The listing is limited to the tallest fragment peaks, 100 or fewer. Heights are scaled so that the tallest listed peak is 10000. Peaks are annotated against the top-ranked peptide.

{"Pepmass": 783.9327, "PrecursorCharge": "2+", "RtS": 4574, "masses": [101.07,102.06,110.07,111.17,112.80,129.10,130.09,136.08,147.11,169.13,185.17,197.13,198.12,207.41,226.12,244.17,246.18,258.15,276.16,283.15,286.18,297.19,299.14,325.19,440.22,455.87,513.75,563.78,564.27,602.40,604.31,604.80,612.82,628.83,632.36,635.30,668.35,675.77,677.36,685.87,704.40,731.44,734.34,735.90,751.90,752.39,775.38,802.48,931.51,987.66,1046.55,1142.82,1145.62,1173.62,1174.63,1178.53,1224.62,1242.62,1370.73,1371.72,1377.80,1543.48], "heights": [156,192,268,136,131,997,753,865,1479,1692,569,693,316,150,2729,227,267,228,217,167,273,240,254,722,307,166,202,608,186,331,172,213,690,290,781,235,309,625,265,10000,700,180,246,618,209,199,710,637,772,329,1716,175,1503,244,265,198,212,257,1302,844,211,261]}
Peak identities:
147.11	y1 +K
246.18	y2 +V
602.40	y5 +TRV
802.48	y7 +AE
1046.55	y9 +DE
1145.62	y10 +V
1370.73	y12 +PQ
685.87	y12++
197.13	b2 +PV
129.10	y1-H2O
130.09	y1-NH3
628.83	y11-NH3++
677.36	y12-NH3++
169.13	a2
198.12	internal-PQ-CO
226.12	internal-PQ
325.19	internal-VPQ
440.22	internal-PQVD
101.07	immonium Q
102.06	immonium E
Match: PVPQVDEAETRVVK - 99%
Calculated mass: 1565.8413 Da | Error: +6.1 ppm | Intensity explained: 64% | Bond coverage: 7 of 13 | From protein: Something about silencing protein 10 (UTP3, Q9NQZ2) | Position in protein: 192-205 | Organism: Homo sapiens | Neutral mass: 1565.851 Da | Order not shown by the fragments: P1-V2, P3-Q4, D6-E7, A8-E9, T10-V12

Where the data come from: Sample origin: Homo sapiens. Sample details: method: Q Exactive, LC-MS/MS. The protein sample was treated with trypsin for digestion. Fragmented using HCD.